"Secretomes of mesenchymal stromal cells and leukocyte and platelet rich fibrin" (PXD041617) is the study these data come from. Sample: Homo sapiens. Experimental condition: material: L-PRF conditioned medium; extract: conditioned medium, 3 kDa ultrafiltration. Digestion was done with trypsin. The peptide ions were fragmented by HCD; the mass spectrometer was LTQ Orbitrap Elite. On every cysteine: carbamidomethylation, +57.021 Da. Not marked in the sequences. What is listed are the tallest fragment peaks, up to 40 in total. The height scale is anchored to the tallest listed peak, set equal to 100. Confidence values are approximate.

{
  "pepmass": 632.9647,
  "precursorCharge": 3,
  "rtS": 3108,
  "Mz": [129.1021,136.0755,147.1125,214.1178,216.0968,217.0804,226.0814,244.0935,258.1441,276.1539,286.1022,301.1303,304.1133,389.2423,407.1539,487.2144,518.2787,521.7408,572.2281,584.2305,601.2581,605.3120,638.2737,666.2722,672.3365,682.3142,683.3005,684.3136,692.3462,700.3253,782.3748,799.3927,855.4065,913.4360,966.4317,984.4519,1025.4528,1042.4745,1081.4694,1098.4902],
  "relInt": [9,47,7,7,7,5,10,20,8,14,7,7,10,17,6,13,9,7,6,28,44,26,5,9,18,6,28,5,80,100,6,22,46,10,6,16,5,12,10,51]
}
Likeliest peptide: KDNENVVNEYSSELEK
Conf.: confident
Molecular formula: C79H125N21O33; Precursor mass error: -1.4 ppm; Explained intensity: 95%; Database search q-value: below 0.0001; Protein match: Fibrinogen beta chain (FGB, P02675); Protein's organism: Homo sapiens; Peptide ends: one end was not made by the enzyme
Peak identities: 700.3253 = b6; 692.3462 = y6; 1098.4902 = y9; 136.0755 = Y immonium; 855.4065 = y7; 601.2581 = b5; 683.3005 = b6-NH3; 584.2305 = b5-NH3; 605.3120 = y5; 799.3927 = b7; 244.0935 = int(NE); 389.2423 = y3; 984.4519 = y8; 276.1539 = y2; 487.2144 = b4; 1042.4745 = b9; 1081.4694 = y9-NH3; 913.4360 = b8; 226.0814 = int(NE-H2O); 304.1133 = int(SSE); 129.1021 = y1-H2O; 518.2787 = y4; 258.1441 = y2-H2O; 147.1125 = y1; 216.0968 = int(NE-CO); 301.1303 = b5++; 214.1178 = int(NV); 286.1022 = int(SSE-H2O); 521.7408 = b9++; 966.4317 = y8-H2O; 407.1539 = int(NEY); 782.3748 = b7-NH3; 682.3142 = b6-H2O; 638.2737 = b11-NH3++; 1025.4528 = b9-NH3; 217.0804 = int(SE)